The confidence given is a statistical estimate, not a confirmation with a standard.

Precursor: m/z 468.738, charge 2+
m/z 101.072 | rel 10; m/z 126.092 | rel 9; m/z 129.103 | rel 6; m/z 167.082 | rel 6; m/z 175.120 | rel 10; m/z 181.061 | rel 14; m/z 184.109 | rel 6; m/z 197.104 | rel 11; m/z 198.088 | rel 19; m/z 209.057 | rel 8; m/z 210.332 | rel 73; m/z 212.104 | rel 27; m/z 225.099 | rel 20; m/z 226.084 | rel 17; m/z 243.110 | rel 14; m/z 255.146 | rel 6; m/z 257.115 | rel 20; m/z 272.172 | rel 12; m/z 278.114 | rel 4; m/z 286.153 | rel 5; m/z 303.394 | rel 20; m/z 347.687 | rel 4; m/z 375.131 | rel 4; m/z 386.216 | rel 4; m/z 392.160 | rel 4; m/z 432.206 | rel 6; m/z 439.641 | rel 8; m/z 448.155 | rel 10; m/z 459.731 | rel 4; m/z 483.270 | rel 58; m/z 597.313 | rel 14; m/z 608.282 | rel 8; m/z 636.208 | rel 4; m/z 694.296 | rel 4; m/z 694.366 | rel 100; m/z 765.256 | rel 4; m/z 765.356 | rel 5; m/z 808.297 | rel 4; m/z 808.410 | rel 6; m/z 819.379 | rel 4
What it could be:
  QNPNPNPR	99%
PTMs: none
Molecular formula: C38H61N15O13
Share of listed intensity explained: 55%
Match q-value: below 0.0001
Taxon: Drosophila melanogaster
Observed mass: 935.461 Da
Peak labels: 101.07: a1, 175.12: y1, 184.11: internal NP-CO, 212.10: internal NP, 225.10: b2-H2O, 226.08: b2-NH3, 243.11: b2, 255.15: y2-NH3, 272.17: y2, 347.69: y6^2, 386.22: y3, 459.73: precursor-H2O^2, 483.27: y4, 597.31: y5, 694.37: y6, 808.41: y7

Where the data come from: Taxonomy: Drosophila melanogaster. Digestion was done with trypsin. The technique used to fragment the peptides was HCD.